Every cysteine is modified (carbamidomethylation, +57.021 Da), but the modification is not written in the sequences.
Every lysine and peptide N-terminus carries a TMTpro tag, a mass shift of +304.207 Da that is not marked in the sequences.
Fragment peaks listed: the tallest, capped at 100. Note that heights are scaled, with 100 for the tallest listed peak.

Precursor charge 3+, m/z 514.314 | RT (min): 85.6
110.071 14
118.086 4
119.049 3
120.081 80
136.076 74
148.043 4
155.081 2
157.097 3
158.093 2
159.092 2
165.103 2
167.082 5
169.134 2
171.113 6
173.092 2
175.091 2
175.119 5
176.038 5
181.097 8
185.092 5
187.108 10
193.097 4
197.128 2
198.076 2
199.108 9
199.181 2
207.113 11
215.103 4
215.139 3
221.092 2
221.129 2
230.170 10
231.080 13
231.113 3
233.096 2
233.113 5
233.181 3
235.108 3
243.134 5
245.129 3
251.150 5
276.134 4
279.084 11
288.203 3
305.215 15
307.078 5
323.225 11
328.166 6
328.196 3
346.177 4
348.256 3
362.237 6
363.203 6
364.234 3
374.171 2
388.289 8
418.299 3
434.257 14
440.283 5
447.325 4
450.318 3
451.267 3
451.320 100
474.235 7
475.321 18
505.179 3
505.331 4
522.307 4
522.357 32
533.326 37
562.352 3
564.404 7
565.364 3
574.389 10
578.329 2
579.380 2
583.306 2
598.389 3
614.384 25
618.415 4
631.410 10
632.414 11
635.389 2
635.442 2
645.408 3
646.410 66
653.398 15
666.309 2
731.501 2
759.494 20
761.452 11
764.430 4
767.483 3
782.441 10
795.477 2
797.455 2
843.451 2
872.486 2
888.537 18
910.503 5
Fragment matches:
ion	m/z
tag ion	305.215
b1	434.257
y1	451.320
a2	505.331
y2	522.357
b2	533.326
a3	618.415
y3-H2O	635.389
b3	646.410
y3	653.398
a4	731.501
b4	759.494
y4-H2O	764.430
y4	782.441
b5	888.537
Hits:
  EVLIEMAK [0.99]
Chemical formula: C57[13C]14H123N11[15N]4O19S
Calculated monoisotopic mass: 1539.9191 Da
Bond coverage: 7 of 7
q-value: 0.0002

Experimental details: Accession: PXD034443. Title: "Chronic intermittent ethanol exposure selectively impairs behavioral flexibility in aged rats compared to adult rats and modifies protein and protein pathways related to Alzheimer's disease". The sample analysed here came from Rattus norvegicus. Peptides were produced with trypsin as the protease. The measurements were made on Q Exactive HF.